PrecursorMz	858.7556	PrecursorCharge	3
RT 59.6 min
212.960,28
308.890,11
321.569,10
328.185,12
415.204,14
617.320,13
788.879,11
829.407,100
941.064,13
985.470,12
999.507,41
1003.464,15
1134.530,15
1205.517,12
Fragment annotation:
mz,ion
617.32,y6
829.41,y8
415.20,y8 2+
999.51,y10
1134.53,b10
985.47,b9-H2O
Proposed sequence: TAYHLTSQTMVDNLGLPDGQEGVK (confidence 60%)

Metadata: The sample was prepared from Bos taurus. Proteolysis was carried out with trypsin. For these measurements the instrument was Q Exactive HF.